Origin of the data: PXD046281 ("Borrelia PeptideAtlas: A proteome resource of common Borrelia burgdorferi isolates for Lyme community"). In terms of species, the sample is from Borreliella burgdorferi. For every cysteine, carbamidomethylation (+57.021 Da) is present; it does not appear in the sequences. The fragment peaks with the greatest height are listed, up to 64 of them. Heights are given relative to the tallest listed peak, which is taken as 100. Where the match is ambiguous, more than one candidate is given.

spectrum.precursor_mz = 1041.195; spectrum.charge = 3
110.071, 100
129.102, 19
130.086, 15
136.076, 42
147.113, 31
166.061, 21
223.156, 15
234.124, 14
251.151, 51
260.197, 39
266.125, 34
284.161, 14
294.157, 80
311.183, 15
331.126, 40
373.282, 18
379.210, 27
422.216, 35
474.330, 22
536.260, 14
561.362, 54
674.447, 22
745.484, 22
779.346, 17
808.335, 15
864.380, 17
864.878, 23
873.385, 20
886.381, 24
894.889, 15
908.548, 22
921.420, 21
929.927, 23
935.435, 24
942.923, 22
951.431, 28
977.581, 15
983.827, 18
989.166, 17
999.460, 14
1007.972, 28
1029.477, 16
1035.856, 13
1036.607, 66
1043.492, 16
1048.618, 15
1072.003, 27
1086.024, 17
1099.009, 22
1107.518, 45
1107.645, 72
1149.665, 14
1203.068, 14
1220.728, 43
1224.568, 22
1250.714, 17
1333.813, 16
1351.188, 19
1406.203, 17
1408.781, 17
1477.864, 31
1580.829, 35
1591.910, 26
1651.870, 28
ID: [Acetyl]-IHQ[Deamidated]NNGLDTENNHNGSLLAGAYAISTLIK
Certainty: 0.45
Competing matches: [Acetyl]-IHQNN[Deamidated]GLDTENNHNGSLLAGAYAISTLIK, probability 0.30; [Acetyl]-IHQN[Deamidated]NGLDTENNHNGSLLAGAYAISTLIK, probability 0.20
Too few site-determining ions to place the modification firmly.
Explained peaks for the leading candidate:
147.113,y1
260.197,y2
373.282,y3
474.330,y4
561.362,y5
674.447,y6
745.484,y7
908.548,y8
1036.607,y10
1107.645,y11
1220.728,y12
1333.813,y13
1477.864,y15
1591.910,y16
935.435,b8
894.889,b16(2+)
951.431,b17(2+)
1007.972,b18(2+)
1043.492,b19(2+)
1072.003,b20(2+)
1107.518,b21(2+)
1224.568,b23(2+)
129.102,y1-H2O
130.086,y1-NH3
1406.203,y27-H2O(2+)
999.460,b18-NH3(2+)
1099.009,b21-NH3(2+)
110.071,immonium H
136.076,immonium Y